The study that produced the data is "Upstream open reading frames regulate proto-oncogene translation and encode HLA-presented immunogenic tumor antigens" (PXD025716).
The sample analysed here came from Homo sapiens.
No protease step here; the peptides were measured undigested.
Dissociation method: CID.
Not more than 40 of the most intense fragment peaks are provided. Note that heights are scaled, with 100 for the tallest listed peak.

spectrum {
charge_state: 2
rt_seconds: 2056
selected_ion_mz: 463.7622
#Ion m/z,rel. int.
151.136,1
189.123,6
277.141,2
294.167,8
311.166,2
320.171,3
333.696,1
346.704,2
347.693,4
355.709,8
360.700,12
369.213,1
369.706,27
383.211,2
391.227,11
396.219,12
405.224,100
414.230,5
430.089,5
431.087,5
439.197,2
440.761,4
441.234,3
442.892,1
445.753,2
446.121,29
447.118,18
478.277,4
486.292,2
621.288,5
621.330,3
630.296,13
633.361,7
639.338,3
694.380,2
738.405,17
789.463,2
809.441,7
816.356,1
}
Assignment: HRFPTVAV
Confidence: 99%
PTMs: none
Share of listed intensity explained: 63%
Cleavages seen: 6 of 7
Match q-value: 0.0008
Species: Homo sapiens
Neutral mass: 925.510 Da
Residues the ladder does not order: P4-T5
Fragment annotation: b7^2 at 405.224, b6^2 at 369.706, b6 at 738.405, b6-H2O^2 at 360.700, b7-H2O^2 at 396.219, b2 at 294.167, y6 at 633.361, b7 at 809.441, y2 at 189.123, b5^2 at 320.171, b3 at 441.234, b5-H2O at 621.330, b5 at 639.338, y5 at 486.292, b5-H2O^2 at 311.166, b2-NH3 at 277.141, y7 at 789.463, internal PTVA at 369.213